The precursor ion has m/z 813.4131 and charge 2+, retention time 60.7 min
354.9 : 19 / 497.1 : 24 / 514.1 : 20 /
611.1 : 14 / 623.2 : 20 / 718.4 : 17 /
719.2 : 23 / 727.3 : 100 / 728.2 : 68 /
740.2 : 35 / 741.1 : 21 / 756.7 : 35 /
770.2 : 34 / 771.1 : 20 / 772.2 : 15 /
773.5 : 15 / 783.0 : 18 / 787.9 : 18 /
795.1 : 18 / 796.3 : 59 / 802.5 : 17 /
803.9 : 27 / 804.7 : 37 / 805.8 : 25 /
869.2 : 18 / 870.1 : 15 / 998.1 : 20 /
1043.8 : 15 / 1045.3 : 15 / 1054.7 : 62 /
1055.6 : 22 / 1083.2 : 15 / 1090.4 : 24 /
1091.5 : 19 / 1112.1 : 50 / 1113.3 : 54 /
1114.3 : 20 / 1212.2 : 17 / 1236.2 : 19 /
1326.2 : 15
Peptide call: TAQNVNEVFYEIAK
ID confidence: high, 90%
Formula: C73H112N18O24; Precursor mass error: +1.2 ppm; Cleavages seen: 5 of 13; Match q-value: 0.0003
Interpreted peaks: 497.1 b5-NH3+, 514.1 b5+, 611.1 b6-NH3+, 623.2 y5+, 727.3 y12++, 770.2 y6+, 771.1 y6+ M+1, 804.7 parent-H2O++, 869.2 y7+

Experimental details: The digestion used trypsin. The spectra were recorded with CID fragmentation. Fragment m/z values are accurate only to about 0.5.